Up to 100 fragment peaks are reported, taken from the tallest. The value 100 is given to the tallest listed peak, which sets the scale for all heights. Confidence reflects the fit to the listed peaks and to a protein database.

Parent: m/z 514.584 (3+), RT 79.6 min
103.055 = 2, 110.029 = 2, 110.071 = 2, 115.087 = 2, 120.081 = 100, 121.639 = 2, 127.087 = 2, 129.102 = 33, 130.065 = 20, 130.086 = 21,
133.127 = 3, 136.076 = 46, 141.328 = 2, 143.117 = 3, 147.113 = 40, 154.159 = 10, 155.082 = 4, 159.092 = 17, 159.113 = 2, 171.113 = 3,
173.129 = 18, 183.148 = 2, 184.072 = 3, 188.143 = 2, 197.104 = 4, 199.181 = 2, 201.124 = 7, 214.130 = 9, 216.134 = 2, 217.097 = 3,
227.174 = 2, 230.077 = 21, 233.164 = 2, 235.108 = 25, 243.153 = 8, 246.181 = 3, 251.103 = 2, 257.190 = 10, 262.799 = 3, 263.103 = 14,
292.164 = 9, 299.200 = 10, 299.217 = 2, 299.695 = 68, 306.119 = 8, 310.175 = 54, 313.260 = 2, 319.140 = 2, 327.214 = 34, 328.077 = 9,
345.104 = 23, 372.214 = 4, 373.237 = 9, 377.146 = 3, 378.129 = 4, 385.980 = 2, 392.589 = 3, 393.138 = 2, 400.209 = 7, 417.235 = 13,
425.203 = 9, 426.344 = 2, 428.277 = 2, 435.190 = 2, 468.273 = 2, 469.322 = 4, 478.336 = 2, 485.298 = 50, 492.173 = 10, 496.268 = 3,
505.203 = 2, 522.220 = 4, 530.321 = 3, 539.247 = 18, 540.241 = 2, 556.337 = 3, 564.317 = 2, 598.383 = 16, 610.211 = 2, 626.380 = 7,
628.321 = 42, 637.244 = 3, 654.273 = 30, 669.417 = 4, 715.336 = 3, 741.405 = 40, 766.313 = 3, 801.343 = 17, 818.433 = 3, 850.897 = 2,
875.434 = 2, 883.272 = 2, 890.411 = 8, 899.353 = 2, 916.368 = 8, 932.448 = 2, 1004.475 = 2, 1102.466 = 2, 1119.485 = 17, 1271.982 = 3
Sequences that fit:
1) LGRWIDFDNDYK (0.99)
Modifications: none
Chemical formula: C71H100N18O21
Calculated monoisotopic mass: 1540.7310 Da
Intensity explained: 59%
Backbone bonds with an ion: 9 of 11
Taxon: Homo sapiens
Measured neutral mass: 1540.730 Da
Residues whose order the peaks leave open: L1-G2, W4-I5
Peak annotations: F immonium (120.081) | y1-H2O (129.102) | y1-NH3 (130.086) | Y immonium (136.076) | a2 (143.117) | y1 (147.113) | W immonium (159.092) | b2 (171.113) | int. GR (214.130) | int. DN (230.077) | int. DF-CO (235.108) | int. DF (263.103) | y2-H2O (292.164) | a3 (299.217) | y2 (310.175) | b3 (327.214) | int. DND (345.104) | int. FDN (377.146) | int. DFD (378.129) | int. NDY (393.138) | int. GRW (400.209) | y3 (425.203) | int. DFDN (492.173) | b4-NH3 (496.268) | y4-NH3 (522.220) | y4 (539.247) | a5 (598.383) | b5 (626.380) | y5-NH3 (637.244) | y5 (654.273) | b6 (741.405) | y6 (801.343) | y7 (916.368)

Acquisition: Material from Homo sapiens was analysed. Sample details: material: T lymphocyte nuclei; extract: TiO2 phosphopeptide enrichment; silac mix: resting vs IL-2 stimulated 5 min. Digestion of the proteins employed trypsin. Method used for fragmentation: HCD.